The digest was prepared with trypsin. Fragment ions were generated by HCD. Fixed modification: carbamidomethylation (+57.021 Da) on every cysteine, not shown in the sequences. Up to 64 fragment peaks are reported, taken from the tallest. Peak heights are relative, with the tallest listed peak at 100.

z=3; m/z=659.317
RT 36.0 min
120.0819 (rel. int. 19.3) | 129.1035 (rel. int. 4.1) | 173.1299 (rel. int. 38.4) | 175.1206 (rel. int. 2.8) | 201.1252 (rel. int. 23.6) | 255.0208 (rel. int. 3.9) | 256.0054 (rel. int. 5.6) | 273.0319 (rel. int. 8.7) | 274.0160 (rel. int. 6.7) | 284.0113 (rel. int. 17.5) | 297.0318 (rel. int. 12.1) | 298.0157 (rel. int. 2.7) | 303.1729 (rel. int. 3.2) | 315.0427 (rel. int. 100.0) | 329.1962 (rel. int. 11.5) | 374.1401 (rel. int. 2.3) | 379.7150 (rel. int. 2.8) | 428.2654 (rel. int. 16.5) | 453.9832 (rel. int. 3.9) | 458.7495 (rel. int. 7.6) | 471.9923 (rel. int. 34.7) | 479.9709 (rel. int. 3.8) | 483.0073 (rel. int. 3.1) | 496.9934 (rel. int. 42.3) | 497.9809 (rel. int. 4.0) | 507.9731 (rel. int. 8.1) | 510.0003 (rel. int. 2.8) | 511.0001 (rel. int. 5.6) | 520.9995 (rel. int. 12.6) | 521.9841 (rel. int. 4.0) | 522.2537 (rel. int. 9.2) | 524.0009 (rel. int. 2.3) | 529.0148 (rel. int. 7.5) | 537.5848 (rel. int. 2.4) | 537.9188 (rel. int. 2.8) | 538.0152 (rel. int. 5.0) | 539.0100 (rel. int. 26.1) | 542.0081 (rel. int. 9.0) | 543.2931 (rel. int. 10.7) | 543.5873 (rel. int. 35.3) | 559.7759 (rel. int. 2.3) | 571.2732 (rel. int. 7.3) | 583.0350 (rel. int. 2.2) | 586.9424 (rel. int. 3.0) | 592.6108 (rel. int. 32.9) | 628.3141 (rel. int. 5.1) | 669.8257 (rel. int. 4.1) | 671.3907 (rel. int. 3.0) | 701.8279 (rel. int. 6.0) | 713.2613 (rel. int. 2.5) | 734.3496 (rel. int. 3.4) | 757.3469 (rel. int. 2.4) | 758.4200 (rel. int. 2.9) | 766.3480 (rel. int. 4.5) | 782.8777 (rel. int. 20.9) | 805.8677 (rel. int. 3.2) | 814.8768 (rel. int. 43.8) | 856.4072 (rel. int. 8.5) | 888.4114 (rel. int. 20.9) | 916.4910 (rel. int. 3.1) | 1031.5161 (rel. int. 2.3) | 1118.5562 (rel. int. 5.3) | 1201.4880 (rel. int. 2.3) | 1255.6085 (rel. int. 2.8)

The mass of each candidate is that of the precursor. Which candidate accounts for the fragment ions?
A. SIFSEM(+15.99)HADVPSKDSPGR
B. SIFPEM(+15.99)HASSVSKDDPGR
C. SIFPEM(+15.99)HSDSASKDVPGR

SIFPEM(+15.99)HSDSASKDVPGR, option C. The matched b and y ions number 5 for A, 11 for B and 19 for C.

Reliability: 0.99
Labelled peaks:
* 120.0819 = F immonium
* 173.1299 = a2
* 175.1206 = y1
* 201.1252 = b2
* 329.1962 = y3
* 374.1401 = internal PEM(+15.99)
* 379.7150 = y7^2
* 428.2654 = y4
* 458.7495 = y9^2
* 543.2931 = y5
* 543.5873 = y15^3
* 559.7759 = y11^2
* 592.6108 = y16^3
* 628.3141 = y12^2
* 669.8257 = y13-CH4SO^2
* 671.3907 = y6
* 701.8279 = y13^2
* 713.2613 = internal PEM(+15.99)HSD
* 734.3496 = y14-CH4SO^2
* 757.3469 = y14-H2O^2
* 758.4200 = y7
* 766.3480 = y14^2
* 782.8777 = y15-CH4SO^2
* 805.8677 = y15-H2O^2
* 814.8768 = y15^2
* 856.4072 = y16-CH4SO^2
* 888.4114 = y16^2
* 916.4910 = y9
* 1031.5161 = y10
* 1118.5562 = y11
* 1255.6085 = y12